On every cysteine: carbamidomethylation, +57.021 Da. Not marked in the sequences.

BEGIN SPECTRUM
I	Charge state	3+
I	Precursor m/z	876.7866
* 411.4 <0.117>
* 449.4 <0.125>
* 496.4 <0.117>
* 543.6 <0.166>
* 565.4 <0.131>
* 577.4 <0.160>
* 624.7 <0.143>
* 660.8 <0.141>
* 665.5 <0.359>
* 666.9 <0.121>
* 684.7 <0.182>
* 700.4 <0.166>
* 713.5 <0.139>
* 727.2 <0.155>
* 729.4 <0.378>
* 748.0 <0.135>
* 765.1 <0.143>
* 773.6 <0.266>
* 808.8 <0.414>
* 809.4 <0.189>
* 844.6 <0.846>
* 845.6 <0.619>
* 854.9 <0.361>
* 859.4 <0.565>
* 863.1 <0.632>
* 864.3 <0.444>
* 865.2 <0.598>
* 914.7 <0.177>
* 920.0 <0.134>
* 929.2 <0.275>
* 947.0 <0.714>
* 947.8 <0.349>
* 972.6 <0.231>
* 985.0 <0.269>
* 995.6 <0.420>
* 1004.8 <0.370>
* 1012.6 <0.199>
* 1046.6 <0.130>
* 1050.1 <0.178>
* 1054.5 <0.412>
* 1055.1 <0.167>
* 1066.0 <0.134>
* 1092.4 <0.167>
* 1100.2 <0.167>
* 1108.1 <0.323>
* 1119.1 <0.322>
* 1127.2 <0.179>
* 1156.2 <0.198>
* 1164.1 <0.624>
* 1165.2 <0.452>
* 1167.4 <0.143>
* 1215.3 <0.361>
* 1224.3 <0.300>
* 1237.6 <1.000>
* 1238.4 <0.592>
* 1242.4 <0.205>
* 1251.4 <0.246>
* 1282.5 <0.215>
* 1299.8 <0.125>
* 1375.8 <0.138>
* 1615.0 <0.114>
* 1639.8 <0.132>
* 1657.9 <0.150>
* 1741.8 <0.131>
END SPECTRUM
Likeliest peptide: (+26.02)-KFGYVDFESAEDLEKALELTGLK, probability 0.75
Observed mass: 2627.338 Da
Fragment annotation:
| m/z | ion |
|---|---|
| 665.5 | y_12^2 |
| 700.4 | b_18^3 |
| 773.6 | y_7 |
| 808.8 | y_15^2 |
| 844.6 | y_8 |
| 947.0 | y_17^2 |
| 972.6 | y_9 |
| 985.0 | b_17^2 |
| 1004.8 | y_18^2 |
| 1012.6 | b_8 |
| 1054.5 | y_19^2 |
| 1164.1 | y_21^2 |
| 1237.6 | y_22^2 |
| 1299.8 | b_11 |

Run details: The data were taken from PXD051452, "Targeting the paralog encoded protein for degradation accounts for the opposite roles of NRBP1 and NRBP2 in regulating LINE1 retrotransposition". Source organism: Homo sapiens. Experimental condition: strain: MCF-7; material: cells; extract: immunoprecipitate, in-gel trypsin digest. Enzyme: trypsin. The fragment scans are low resolution (about ±0.5 m/z).